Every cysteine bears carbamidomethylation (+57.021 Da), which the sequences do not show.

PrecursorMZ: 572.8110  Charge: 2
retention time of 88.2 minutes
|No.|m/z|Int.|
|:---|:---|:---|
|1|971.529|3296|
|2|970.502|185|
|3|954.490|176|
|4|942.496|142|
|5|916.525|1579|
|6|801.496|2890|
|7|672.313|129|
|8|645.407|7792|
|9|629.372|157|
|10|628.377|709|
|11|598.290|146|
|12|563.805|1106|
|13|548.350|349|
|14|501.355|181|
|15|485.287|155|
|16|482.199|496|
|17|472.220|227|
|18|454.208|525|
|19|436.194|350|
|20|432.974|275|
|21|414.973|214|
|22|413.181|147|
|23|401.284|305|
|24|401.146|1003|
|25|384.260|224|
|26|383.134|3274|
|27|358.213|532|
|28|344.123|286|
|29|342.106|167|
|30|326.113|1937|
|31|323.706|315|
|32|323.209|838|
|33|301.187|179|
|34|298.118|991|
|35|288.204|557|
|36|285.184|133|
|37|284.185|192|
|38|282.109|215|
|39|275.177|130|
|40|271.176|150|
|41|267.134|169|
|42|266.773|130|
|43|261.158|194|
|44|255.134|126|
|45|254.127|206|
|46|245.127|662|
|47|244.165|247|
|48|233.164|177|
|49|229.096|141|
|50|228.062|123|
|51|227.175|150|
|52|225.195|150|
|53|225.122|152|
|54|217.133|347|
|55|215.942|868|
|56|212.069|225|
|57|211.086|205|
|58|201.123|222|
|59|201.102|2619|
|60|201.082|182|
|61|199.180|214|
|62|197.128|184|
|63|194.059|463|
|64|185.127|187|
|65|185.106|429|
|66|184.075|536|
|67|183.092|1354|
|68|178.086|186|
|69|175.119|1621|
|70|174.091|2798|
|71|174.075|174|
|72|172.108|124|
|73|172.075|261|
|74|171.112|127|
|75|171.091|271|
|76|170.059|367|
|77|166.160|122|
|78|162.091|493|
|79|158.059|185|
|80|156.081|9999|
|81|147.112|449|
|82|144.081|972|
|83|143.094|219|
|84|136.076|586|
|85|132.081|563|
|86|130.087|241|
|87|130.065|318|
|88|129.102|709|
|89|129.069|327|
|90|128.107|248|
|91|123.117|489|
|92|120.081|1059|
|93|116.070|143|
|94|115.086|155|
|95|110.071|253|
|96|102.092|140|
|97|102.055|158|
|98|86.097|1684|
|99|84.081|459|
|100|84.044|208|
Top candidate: [Acetyl]-WDGVPFILR (confidence 85%); alternatively something unlisted (confidence 15%)
Molecular formula: C56H81N13O13; Intensity explained: 48%; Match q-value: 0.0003; Precursor neutral mass: 1143.607 Da
Ion assignments:
175.12  y(1)
288.20  y(2)
401.28  y(3)
548.35  y(4)
645.41  y(5)
323.21  y(5)++
801.50  y(7)
916.53  y(8)
229.10  b(1)
344.12  b(2)
401.15  b(3)
970.50  b(8)
271.18  y(2)-NH3
384.26  y(3)-NH3
628.38  y(5)-NH3
326.11  b(2)-H2O
383.13  b(3)-H2O
482.20  b(4)-H2O
201.10  a(1)
563.81  prec-H2O++
197.13  VP internal
199.18  IL-CO internal
217.13  PF-CO internal
227.18  IL internal
233.16  FI-CO internal
245.13  PF internal
261.16  FI internal
358.21  PFI internal
86.10  imm. L/I
120.08  imm. F

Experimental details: The sample was obtained from Mus musculus. Recorded for this sample: strain: C57BL/6; material: jejunum enterocytes. Enzymatic digestion was performed using trypsin. Fragmentation was carried out by HCD.